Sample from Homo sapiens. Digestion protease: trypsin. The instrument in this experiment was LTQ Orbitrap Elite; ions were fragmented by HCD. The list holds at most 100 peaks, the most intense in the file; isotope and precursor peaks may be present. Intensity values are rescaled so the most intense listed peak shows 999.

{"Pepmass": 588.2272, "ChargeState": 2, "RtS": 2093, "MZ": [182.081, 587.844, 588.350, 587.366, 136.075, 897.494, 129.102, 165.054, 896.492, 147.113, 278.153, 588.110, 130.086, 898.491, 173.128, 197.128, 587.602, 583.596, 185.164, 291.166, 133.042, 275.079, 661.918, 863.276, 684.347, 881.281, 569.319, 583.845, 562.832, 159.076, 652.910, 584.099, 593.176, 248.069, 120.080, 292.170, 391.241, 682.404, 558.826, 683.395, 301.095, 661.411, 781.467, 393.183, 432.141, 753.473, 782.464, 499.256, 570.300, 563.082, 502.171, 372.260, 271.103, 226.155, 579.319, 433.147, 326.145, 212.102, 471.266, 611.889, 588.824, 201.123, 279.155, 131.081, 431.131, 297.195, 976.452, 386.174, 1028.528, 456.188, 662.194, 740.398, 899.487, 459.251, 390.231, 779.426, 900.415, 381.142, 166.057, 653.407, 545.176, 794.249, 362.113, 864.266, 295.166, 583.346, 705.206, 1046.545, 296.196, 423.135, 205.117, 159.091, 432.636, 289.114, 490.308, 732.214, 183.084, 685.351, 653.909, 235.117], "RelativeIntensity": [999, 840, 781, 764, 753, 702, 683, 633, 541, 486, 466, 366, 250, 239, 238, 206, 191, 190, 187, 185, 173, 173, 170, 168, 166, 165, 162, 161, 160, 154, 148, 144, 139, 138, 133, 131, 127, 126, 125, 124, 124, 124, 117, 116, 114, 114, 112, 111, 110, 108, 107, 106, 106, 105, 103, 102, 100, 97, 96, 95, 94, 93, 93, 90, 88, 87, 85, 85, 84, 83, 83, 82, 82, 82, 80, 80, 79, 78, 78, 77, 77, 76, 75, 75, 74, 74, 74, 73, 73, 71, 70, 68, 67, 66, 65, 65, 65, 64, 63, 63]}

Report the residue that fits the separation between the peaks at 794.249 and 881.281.
Spacing 87.032 -> serine (S), residue mass 87.032.

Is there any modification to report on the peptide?
Yes, it is modified: carbamidomethylation on C3 and carbamidomethylation on C5.

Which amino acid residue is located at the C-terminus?
Y, that is, tyrosine.

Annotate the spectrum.
y1 +Y: 182.081
y2 +I: 295.166
b2 +AS: 159.076
b5 +C(cam)NC(cam): 593.176
b7 +SN: 794.249
b8 +S: 881.281
b3-H2O: 301.095
b6-H2O: 662.194
b8-H2O: 863.276
b8-NH3: 864.266
a2: 131.081
internal SNS-H2O: 271.103
internal SNS: 289.114
internal SC(cam)N: 362.113
imm C(cam): 133.042
imm Y: 136.075
y1 M+1: 183.084

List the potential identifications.
ASC(cam)NC(cam)SNSIY [0.99]

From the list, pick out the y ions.
y1 and y2.

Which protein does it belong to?
Cysteine-rich secretory protein 3 (CRISP3, P54108), residues 236 to 245.